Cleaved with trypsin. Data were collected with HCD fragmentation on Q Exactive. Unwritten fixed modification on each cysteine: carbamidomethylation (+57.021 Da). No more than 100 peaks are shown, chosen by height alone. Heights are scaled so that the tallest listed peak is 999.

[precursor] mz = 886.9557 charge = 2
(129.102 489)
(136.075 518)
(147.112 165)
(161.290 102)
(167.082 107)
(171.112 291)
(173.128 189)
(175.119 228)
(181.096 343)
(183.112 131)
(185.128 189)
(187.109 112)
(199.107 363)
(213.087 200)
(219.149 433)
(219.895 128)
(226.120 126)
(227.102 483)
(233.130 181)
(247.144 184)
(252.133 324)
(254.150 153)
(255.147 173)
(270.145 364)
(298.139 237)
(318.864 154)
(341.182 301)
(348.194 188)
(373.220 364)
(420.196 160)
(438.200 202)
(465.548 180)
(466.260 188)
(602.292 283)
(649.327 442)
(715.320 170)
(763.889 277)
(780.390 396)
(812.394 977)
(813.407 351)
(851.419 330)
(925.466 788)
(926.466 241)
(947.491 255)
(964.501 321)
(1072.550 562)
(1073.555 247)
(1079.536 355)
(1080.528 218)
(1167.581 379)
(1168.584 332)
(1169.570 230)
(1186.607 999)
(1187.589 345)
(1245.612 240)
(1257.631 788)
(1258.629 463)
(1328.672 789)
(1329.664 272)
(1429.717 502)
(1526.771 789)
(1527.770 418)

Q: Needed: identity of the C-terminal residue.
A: That is arginine (R).

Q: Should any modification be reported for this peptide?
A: No, none.

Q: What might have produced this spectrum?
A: VFPTAANFIYFETPR (0.99)

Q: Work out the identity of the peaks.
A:
| m/z | ion |
|---|---|
| 175.119 | y1+ |
| 373.220 | y3+ |
| 649.327 | y5+ |
| 812.394 | y6+ |
| 925.466 | y7+ |
| 1072.550 | y8+ |
| 1186.607 | y9+ |
| 1257.631 | y10+ |
| 1328.672 | y11+ |
| 1429.717 | y12+ |
| 1526.771 | y13+ |
| 763.889 | y13++ |
| 247.144 | b2+ |
| 255.147 | y2-NH3+ |
| 1169.570 | y9-NH3+ |
| 219.149 | a2+ |
| 171.112 | internal PT-CO |
| 181.096 | internal PT-H2O |
| 199.107 | internal PT |
| 252.133 | internal PTA-H2O |
| 270.145 | internal PTA |
| 341.182 | internal PTAA |
| 602.292 | internal PTAANF |
| 136.075 | immonium Y |
| 926.466 | y7+ iso1 |
| 1073.555 | y8+ iso1 |
| 1258.629 | y10+ iso1 |
| 1329.664 | y11+ iso1 |
| 1527.770 | y13+ iso1 |

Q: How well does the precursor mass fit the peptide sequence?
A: The error is +2.0 ppm relative to the theoretical m/z of 886.9540.

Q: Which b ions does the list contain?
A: b2.

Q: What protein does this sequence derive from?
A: Histidinol-phosphate aminotransferase (hisC, E6MGI5, Pseudoramibacter alactolyticus), residues 293 to 307.